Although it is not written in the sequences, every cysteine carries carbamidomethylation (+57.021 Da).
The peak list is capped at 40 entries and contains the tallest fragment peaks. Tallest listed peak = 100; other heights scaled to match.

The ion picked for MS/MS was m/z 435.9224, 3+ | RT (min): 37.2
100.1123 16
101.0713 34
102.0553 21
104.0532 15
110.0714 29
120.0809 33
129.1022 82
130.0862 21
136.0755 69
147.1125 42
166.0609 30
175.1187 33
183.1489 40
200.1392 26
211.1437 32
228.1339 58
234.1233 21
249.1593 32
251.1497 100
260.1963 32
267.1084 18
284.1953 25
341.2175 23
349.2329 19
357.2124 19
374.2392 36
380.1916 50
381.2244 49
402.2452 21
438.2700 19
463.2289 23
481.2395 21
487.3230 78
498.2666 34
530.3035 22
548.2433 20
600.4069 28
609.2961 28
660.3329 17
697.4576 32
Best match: IHETQPLLNLK
P(correct): 99%
Modified residues: none | Chemical formula: C59H100N16O17 | Mass error: +0.1 ppm | Explained intensity: 68% | Cleavages seen: 9 of 10 | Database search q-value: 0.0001 | From protein: Polycomb group RING finger protein 1 (PCGF1, Q9BSM1) | Species: Homo sapiens | Precursor neutral mass: 1304.745 Da | Residues whose order the peaks leave open: I1-H2
Peak assignments: y1 = 147.1125 | y2 = 260.1963 | y3 = 374.2392 | y4 = 487.3230 | y5 = 600.4069 | y6 = 697.4576 | y6 2+ = 349.2329 | b2 = 251.1497 | b3 = 380.1916 | b4 = 481.2395 | b5 = 609.2961 | y1-H2O = 129.1022 | y1-NH3 = 130.0862 | y3-NH3 = 357.2124 | b4-H2O = 463.2289 | internal-PL-CO = 183.1489 | internal-LN-CO = 200.1392 | internal-PL = 211.1437 | internal-LN = 228.1339 | internal-HE = 267.1084 | internal-LLN = 341.2175 | internal-PLLN = 438.2700 | immonium Q = 101.0713 | immonium E = 102.0553 | immonium H = 110.0714

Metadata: The sample originates from Homo sapiens. Conditions of this sample: strain: HEK293T; material: nuclear extract pull-down; extract: mononucleosome pull-down, in-gel digest; bait: H2AK119ub1 mononucleosome and unmodified H2A mononucleosome mixed. Enzyme: trypsin. MS/MS on Q Exactive, fragmentation by HCD.